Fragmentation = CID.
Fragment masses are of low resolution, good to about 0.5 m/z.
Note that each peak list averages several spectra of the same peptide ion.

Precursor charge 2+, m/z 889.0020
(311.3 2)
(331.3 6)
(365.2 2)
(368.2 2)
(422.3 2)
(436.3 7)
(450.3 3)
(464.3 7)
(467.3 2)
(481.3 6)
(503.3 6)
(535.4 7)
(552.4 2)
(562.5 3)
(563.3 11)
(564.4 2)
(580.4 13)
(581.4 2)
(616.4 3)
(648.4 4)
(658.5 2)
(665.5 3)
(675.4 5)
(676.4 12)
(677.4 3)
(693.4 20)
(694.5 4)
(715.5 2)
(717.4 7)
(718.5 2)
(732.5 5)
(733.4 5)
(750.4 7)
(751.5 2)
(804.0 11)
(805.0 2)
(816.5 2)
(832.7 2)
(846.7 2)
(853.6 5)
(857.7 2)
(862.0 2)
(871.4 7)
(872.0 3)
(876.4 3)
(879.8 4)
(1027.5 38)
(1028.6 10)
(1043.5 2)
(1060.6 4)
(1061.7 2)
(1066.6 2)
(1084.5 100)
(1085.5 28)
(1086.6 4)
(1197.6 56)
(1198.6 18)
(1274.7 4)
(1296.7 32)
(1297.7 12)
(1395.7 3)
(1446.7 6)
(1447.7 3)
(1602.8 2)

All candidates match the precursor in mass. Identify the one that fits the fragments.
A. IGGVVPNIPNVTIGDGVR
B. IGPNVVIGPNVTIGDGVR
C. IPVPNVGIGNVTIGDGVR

It is B, IGPNVVIGPNVTIGDGVR.

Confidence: 0.99
Marked peaks:
331.3 → y3+
365.2 → b4-NH3+
464.3 → b5-NH3+
481.3 → b5+
503.3 → y5+
563.3 → b6-NH3+
564.4 → b6-NH3+ 13C
580.4 → b6+
581.4 → b6+ 13C
616.4 → y6+
665.5 → a7+
675.4 → b7-H2O+
676.4 → b7-NH3+
677.4 → b7-NH3+ 13C
693.4 → b7+
694.5 → b7+ 13C
717.4 → y7+
718.5 → y7+ 13C
732.5 → b8-H2O+
733.4 → b8-NH3+
750.4 → b8+
751.5 → b8+ 13C
804.0 → y16++
816.5 → y8+
1027.5 → y10+
1028.6 → y10+ 13C
1043.5 → b11-NH3+
1060.6 → b11+
1061.7 → b11+ 13C
1066.6 → y11-H2O+
1084.5 → y11+
1085.5 → y11+ 13C
1197.6 → y12+
1198.6 → y12+ 13C
1274.7 → b13+
1296.7 → y13+
1297.7 → y13+ 13C
1395.7 → y14+
1446.7 → b15+
1447.7 → b15+ 13C
1602.8 → b17+